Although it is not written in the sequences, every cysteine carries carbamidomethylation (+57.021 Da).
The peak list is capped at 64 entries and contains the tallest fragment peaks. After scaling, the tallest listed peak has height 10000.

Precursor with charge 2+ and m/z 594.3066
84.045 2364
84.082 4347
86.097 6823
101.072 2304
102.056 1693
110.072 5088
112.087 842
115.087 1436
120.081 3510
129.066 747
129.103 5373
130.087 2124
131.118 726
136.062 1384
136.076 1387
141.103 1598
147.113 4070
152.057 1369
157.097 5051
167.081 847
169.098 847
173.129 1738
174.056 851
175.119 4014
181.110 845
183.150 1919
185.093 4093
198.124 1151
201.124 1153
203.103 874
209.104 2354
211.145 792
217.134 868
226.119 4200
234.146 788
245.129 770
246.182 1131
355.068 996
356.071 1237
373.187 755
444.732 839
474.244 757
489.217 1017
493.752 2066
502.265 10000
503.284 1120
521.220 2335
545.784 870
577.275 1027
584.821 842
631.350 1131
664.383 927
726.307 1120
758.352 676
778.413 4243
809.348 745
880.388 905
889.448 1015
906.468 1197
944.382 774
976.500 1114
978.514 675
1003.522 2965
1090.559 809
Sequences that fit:
  PSPQFQEQVK - firm
Modifications: none; Elemental formula: C53H82N14O17; Theoretical neutral mass: 1186.5982 Da; Error: +0.3 ppm; Backbone bonds with an ion: 8 of 9; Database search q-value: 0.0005; From protein: 2'-5'-oligoadenylate synthase 3 (OAS3, Q9Y6K5); Position in protein: 426-435; Observed mass: 1186.599 Da; Order taken from the database: E7-Q8
Peak annotations:
y8++ 502.265
y1-H2O 129.103
a2 157.097
Imm-K-NH3 84.082
y6 778.413
b2 185.093
y1 147.113
Imm-F 120.081
y8 1003.522
Imm-E-H2O 84.045
Imm-Q 101.072
y1-NH3 130.087
y8-NH3++ 493.752
Imm-E 102.056
y7 906.468
y2 246.182
y5 631.350
y4 503.284
y7-NH3 889.448
y9++ 545.784
b2-H2O 167.081
y7-H2O++ 444.732
y9 1090.559
int. PQF 373.187
int. PQFQEQ 758.352

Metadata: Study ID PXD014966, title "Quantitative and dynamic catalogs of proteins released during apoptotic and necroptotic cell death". The analysed material came from Homo sapiens. Recorded for this sample: treatment: vehicle (DMSO); time: 7 h; method: label-free. Proteins were proteolysed with trypsin. The fragmentation method was HCD.